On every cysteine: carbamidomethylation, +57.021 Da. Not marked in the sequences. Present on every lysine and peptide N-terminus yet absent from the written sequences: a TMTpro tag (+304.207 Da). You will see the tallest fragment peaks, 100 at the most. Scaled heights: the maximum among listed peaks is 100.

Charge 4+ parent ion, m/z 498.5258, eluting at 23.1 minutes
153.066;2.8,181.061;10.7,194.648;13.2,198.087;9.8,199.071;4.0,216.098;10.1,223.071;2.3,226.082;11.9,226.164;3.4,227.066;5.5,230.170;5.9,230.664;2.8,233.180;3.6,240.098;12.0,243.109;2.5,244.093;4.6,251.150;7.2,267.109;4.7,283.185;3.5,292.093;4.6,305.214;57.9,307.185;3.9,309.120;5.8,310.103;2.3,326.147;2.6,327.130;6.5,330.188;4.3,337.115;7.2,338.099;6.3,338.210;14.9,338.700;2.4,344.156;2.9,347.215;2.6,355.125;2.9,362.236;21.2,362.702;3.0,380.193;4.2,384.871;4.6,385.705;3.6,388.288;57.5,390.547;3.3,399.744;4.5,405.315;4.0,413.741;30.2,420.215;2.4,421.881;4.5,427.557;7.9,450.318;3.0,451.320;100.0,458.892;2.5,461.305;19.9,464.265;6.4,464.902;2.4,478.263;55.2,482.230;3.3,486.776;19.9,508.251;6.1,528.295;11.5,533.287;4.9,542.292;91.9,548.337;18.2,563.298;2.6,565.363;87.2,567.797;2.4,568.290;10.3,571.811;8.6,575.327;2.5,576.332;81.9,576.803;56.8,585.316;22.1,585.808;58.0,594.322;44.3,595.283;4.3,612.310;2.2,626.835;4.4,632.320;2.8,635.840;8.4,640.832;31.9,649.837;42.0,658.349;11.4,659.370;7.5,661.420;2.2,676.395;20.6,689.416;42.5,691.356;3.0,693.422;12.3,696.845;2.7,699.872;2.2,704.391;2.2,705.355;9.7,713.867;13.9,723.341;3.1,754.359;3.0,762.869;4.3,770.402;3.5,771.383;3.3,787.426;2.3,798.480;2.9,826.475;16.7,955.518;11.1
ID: GVDLHEQSQQNK, 0.99
PTMs: only the fixed ones
Mass error: +0.6 ppm
Intensity explained: 68%
Protein match: Ras-related protein Rab-5B (Rab5b, P61021)
Location: 198-209
Taxon: Mus musculus
Precursor neutral mass: 1990.074 Da
Stretches of unproven order: none
Assignments: int QS-H2O = 198.087, int QS = 216.098, y1++ = 226.164, int QN = 243.109, int LH = 251.150, int HE = 267.109, y2++ = 283.185, intact tag = 305.214, int QSQ-H2O = 326.147, y3-NH3++ = 338.700, int QSQ = 344.156, y3++ = 347.215, b1 = 362.236, int LHE = 380.193, b5++ = 413.741, y1 = 451.320, b2 = 461.305, b6++ = 478.263, int LHEQ = 508.251, b7-H2O++ = 533.287, b7++ = 542.292, a3 = 548.337, y2 = 565.363, b3 = 576.332, b8-H2O++ = 576.803, b8++ = 585.808, b9-H2O++ = 640.832, b9++ = 649.837, a4 = 661.420, y3-NH3 = 676.395, b4 = 689.416, y3 = 693.422, y9-NH3++ = 699.872, b10-NH3++ = 705.355, b10++ = 713.867, a5 = 798.480, b5 = 826.475, b6 = 955.518

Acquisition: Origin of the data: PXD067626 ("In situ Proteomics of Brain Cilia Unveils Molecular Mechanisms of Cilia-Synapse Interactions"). Sample species: Mus musculus. Sample details: extract: streptavidin-enriched biotinylated proteins; fraction: fraction 4. Enzyme: trypsin. The experiment used HCD for fragmentation.